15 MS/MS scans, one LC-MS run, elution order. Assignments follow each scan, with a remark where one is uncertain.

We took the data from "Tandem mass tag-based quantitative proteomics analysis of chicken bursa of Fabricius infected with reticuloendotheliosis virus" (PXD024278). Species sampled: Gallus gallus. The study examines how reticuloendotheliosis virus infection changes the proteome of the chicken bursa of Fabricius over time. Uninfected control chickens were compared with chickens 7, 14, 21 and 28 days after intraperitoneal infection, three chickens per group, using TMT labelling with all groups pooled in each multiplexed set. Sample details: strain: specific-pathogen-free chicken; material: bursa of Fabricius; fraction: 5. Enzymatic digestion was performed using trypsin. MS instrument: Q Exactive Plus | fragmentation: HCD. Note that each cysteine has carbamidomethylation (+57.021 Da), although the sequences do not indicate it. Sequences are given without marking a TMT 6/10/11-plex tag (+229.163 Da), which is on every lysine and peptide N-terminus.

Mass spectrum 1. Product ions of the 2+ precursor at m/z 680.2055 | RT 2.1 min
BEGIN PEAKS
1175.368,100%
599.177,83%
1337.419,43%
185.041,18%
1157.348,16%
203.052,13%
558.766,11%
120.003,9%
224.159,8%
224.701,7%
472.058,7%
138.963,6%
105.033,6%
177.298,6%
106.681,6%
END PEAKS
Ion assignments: -
Possible sequences: none found

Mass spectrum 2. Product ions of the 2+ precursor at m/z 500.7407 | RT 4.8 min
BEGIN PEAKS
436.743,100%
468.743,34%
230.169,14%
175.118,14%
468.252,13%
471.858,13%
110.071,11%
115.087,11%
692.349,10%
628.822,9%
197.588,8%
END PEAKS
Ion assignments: -
Possible sequences: no peptide assigned

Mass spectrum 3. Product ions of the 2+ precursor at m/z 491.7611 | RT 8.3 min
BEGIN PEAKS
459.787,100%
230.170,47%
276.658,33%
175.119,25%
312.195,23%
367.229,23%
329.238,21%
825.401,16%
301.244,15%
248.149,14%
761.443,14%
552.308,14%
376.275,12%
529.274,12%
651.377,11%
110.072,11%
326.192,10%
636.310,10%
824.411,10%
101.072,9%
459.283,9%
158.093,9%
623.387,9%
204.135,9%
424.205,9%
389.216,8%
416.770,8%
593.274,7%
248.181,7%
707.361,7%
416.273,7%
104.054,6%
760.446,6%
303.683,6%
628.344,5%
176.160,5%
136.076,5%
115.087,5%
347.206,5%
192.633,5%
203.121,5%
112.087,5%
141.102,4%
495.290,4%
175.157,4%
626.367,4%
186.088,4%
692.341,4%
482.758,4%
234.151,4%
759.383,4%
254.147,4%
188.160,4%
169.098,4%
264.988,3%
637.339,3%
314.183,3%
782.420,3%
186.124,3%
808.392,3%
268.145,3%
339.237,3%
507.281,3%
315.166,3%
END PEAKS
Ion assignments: -
Possible sequences: no confident match

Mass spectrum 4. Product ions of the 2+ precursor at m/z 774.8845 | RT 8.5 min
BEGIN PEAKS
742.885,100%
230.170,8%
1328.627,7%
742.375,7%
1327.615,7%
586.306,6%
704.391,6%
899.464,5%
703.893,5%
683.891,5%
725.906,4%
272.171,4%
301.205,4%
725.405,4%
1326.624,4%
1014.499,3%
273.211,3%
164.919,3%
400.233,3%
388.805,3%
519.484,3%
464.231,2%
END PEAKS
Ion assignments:
272.17: y2 +PR
400.23: y3 +Q
899.46: y8
1014.50: y9 +D
301.21: b1 +A
586.31: b4-64
273.21: a1
742.89: precursor-64^2+
230.17: whole tag
Possible sequences:
* AM[Oxidation]SDQNSVAQPR (high, 90%)
Theoretical neutral mass: 1547.7565 Da
Mass error: -1.3 ppm
Share of listed intensity explained: 70%
Order not shown by the fragments: M2-S3, Q5-A9, P11-R12

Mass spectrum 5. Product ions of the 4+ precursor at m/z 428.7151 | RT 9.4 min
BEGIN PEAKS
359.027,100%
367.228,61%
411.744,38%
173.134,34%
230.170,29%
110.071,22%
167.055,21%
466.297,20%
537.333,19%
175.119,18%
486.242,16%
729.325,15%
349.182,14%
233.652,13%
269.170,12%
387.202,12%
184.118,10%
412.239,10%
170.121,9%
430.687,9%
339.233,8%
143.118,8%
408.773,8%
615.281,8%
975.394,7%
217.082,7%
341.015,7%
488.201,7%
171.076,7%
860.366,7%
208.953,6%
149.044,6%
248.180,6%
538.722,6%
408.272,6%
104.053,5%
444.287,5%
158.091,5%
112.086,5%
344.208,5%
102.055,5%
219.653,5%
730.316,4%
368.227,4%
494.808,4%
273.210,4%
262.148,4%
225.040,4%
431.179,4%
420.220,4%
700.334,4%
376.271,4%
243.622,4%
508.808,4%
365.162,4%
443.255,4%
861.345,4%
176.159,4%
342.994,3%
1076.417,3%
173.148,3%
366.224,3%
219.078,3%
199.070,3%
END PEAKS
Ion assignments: -
Possible sequences: not identified

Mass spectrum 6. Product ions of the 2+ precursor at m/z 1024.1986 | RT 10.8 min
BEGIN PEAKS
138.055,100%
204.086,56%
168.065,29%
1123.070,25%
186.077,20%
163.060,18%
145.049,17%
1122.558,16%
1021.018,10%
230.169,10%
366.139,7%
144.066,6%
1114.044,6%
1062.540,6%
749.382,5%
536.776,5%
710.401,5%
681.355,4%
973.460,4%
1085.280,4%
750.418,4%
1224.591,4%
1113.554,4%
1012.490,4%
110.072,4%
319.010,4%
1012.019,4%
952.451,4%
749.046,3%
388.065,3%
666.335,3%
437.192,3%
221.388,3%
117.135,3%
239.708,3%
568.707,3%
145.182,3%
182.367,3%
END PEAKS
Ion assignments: -
Possible sequences: none found

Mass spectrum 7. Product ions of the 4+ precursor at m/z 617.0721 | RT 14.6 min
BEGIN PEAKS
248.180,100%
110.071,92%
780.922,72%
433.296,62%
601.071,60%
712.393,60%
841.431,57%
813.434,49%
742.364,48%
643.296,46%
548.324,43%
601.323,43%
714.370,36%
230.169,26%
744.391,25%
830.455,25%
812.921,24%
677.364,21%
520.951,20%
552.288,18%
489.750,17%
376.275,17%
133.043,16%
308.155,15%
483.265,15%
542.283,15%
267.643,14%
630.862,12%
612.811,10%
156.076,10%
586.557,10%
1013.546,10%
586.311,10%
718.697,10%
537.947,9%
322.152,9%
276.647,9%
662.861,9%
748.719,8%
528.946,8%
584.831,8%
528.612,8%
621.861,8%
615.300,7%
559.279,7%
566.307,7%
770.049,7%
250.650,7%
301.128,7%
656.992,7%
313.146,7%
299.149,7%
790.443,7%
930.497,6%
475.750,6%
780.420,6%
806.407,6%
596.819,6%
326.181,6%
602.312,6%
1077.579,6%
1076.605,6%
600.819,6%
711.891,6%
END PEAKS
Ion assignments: -
Possible sequences: no peptide assigned

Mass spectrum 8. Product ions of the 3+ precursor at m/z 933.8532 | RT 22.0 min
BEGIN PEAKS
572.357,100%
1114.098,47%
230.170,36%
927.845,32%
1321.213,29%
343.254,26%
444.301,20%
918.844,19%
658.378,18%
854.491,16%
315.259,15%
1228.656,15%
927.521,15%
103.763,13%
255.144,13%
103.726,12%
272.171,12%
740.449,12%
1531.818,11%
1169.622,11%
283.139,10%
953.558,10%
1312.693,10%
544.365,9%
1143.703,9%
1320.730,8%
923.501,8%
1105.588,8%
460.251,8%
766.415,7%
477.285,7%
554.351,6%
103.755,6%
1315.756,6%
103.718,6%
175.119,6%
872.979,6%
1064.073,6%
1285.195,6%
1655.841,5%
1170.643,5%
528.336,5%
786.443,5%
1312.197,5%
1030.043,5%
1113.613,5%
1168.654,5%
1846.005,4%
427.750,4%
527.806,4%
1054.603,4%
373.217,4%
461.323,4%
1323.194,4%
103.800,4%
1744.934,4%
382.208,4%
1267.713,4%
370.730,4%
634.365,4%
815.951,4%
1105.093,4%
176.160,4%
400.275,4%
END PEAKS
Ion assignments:
175.12: y1 +R
272.17: y2 +P
373.22: y3 +T
460.25: y4 +S
786.44: y7 +NVL
1143.70: y8 +K
1315.76: y10 +GD
658.38: y10^2+
1531.82: y12 +SE
766.42: y12^2+
815.95: y13^2+ +V
1744.93: y14 +N
872.98: y14^2+
1846.01: y15 +T
923.50: y15^2+
1030.04: y17^2+ +NV
1114.10: y19^2+ +PA
1228.66: y21^2+ +TQ
343.25: b1 +L
444.30: b2 +T
572.36: b3 +Q
740.45: b5 +PA
854.49: b6 +N
953.56: b7 +V
1054.60: b8 +T
1168.65: b9 +N
1267.71: b10 +V
1655.84: b14
1064.07: b16^2+ +KN
1113.61: b17^2+ +V
255.14: y2-17
1105.59: y19-17^2+
1169.62: y20-17^2+
554.35: b3-18
1105.09: b17-17^2+
315.26: a1
544.37: a3
927.52: precursor-18^3+
927.85: precursor-17^3+
283.14: int. PAN
382.21: int. PANV
230.17: whole tag
Possible sequences:
* LTQPANVTNVSEGDKNVLSTPR isolated at M+1 (high, 90%)
Theoretical neutral mass: 2797.5340 Da
Share of listed intensity explained: 77%
Order not shown by the fragments: P4-A5, S11-E12, G13-D14

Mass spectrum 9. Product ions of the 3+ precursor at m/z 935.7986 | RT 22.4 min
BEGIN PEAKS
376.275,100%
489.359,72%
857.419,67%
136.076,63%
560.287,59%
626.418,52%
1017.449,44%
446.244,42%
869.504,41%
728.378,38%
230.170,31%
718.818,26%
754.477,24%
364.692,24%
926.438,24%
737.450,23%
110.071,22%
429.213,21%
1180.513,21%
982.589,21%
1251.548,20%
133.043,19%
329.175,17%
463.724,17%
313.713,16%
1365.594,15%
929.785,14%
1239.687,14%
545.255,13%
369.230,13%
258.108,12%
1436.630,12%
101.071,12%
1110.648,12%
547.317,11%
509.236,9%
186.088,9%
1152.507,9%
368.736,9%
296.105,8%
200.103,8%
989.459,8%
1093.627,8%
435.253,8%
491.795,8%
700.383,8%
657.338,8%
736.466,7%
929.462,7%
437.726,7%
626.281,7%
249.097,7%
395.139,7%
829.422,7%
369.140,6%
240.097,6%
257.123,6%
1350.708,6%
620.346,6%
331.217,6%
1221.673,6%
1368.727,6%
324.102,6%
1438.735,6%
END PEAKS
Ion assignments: -
Possible sequences: no reliable match

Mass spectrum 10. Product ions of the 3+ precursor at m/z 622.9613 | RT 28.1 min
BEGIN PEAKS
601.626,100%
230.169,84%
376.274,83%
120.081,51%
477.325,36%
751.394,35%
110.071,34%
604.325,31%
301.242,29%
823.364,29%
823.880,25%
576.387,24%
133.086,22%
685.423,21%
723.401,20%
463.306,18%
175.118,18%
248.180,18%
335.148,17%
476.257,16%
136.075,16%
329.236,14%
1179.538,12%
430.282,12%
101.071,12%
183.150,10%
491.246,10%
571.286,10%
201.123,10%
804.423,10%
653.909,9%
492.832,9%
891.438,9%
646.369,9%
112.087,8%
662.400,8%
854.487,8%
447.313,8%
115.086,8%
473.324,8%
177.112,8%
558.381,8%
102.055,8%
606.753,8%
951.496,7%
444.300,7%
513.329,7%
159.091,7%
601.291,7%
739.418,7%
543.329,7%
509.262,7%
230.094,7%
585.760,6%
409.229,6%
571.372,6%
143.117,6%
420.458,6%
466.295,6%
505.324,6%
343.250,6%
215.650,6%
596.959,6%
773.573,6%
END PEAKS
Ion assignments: -
Possible sequences: no reliable match

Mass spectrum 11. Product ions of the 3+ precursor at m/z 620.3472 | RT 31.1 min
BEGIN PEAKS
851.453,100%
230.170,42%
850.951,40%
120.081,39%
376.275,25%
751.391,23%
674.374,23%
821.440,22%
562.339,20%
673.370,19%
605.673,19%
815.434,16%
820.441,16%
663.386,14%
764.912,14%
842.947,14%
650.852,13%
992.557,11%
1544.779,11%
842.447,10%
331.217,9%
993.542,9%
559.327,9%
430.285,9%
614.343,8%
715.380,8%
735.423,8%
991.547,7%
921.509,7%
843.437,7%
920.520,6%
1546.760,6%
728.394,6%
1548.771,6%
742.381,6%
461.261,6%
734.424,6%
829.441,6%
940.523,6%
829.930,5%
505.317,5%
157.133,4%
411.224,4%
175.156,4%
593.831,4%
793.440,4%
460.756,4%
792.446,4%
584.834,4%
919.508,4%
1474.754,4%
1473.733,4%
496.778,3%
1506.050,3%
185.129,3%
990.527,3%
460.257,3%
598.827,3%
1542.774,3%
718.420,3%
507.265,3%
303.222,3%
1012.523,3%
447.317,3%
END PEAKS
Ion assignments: -
Possible sequences: no peptide assigned

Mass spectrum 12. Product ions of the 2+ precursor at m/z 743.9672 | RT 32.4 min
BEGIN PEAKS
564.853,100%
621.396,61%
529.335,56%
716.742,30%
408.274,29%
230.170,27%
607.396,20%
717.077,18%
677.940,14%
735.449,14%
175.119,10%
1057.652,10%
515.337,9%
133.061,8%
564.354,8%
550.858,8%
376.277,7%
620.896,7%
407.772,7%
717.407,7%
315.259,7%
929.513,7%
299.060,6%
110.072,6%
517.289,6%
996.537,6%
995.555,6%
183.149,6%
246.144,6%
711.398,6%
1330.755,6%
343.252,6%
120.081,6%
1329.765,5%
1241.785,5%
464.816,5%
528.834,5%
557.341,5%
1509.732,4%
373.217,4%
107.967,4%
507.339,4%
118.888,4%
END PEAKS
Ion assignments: -
Possible sequences: unidentified

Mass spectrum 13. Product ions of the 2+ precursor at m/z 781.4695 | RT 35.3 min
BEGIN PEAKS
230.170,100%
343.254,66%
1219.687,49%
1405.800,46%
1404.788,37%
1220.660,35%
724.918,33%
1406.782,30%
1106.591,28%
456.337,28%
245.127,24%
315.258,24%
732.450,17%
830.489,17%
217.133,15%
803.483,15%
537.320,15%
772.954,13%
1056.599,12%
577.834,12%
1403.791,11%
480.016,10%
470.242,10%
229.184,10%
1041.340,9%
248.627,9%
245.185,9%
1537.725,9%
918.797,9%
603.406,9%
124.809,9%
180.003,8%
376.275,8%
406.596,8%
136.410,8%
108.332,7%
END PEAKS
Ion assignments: -
Possible sequences: unassigned

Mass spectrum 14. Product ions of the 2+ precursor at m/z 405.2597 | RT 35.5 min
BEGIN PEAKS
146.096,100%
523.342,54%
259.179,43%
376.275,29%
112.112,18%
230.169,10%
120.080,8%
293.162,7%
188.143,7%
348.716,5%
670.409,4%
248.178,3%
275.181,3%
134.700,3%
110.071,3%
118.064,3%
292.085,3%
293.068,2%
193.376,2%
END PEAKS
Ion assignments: -
Possible sequences: unknown

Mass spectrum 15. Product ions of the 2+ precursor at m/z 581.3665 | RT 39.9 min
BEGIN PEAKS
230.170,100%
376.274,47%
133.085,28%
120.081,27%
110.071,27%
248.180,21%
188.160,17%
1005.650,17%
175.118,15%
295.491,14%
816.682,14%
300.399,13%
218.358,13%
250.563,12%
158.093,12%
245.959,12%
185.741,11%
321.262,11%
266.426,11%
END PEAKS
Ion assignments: -
Possible sequences: none found